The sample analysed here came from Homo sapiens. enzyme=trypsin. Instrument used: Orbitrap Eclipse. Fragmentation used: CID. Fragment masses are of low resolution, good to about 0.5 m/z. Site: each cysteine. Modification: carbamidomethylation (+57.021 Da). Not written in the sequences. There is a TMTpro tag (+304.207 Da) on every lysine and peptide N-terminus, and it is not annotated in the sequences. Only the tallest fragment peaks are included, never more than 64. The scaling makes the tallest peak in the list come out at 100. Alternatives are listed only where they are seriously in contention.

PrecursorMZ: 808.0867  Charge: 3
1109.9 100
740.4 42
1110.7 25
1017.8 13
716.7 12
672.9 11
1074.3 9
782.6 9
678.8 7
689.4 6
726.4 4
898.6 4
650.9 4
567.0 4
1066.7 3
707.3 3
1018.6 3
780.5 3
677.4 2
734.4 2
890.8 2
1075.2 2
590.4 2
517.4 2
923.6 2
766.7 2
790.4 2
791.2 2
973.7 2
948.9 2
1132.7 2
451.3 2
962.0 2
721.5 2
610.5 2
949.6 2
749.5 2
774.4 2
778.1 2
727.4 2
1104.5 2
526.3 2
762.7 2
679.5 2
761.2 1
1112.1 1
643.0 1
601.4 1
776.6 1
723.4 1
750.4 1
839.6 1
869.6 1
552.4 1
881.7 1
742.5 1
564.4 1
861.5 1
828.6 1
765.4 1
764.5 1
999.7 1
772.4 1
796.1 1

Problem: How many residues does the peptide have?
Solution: Number of residues: 19.

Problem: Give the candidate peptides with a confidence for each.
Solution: LGCEVLGVSVDSQFTHLAW
Confidence in the match: 0.99

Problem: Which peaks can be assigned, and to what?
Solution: 1109.9: b18^2, 1017.8: b16^2, 1074.3: b17^2, 898.6: b14^2, 650.9: b10-H2O^2, 780.5: y14^2